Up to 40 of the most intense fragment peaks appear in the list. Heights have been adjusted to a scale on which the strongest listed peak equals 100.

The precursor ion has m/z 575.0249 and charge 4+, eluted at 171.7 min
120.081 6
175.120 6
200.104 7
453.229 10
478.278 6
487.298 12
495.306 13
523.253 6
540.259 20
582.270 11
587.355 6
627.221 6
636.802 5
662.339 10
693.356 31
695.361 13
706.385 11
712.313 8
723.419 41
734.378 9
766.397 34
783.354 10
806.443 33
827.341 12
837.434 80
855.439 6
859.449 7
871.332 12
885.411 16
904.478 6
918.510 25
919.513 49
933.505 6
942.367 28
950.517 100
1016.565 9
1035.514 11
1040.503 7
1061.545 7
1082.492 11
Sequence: QRPLLDPSFHGLEAGDSFMR + an aluminium ion in place of three protons (+23.958 Da) (site open)
Assignment confidence: low, 40%
Peak assignments: 175.120 [y(1)] | 453.229 [y(3)] | 540.259 [y(4)] | 712.313 [y(6)] | 783.354 [y(7)] | 1082.492 [y(10)] | 495.306 [b(4)] | 636.802 [b(11)^2] | 693.356 [b(12)^2] | 478.278 [b(4)-17] | 120.081 [immonium F]

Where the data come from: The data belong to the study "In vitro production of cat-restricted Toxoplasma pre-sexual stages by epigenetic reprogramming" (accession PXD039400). Species listed for the study: Homo sapiens and Toxoplasma gondii RH. Conditions of this sample: strain: RH AP2XII-1 mAID / AP2XI-2 mAID; material: infected human foreskin fibroblast cells; genotype: AP2XII-1 and AP2XI-2 conditional double knockdown (auxin-inducible degron); treatment: indole-3-acetic acid (AP2 depletion); time: 48 h; medium: DMEM with 10% fetal bovine serum. Proteins were digested with trypsin. Mass spectrometer used: Q Exactive HF.